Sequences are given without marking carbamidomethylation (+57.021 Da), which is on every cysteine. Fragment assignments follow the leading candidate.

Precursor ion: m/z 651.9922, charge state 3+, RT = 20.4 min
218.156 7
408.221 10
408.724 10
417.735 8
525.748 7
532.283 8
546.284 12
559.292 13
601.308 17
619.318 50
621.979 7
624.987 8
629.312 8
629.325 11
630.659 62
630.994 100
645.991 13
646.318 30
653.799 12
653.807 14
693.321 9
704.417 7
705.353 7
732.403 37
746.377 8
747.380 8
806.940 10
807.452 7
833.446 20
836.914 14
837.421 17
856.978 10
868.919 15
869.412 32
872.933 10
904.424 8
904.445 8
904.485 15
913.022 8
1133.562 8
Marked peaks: y5 = 546.284, y6 = 693.321, y9^2 = 525.748, b4 = 532.283, b5 = 619.318, b6 = 732.403, b7 = 833.446, b8 = 904.485, b10 = 1133.562, b15^2 = 868.919, b16^2 = 904.445, y6-64 = 629.325, b5-18 = 601.308, b7-18^2 = 408.221, b7-17^2 = 408.724, parent-64^3 = 630.659, parent-18^3 = 645.991, parent-17^3 = 646.318, parent-64^3 iso1 = 630.994
Interpretation: RVEFSITANDKM[Oxidation]VNDAK (high)
PTMs: oxidation on M12
Molecular formula: C82H136N24O29S
Precursor error: -4.0 ppm
Residues whose order the peaks leave open: R1-F4, N9-D10, V13-D15

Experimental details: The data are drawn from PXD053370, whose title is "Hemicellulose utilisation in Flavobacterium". The sample was sourced from Flavobacterium sp. F52. Experimental condition: strain: DSM2064 (UW101); material: whole cells; medium: minimal A medium with glucose. Cleavage enzyme: trypsin. Instrument for these spectra: Orbitrap Fusion.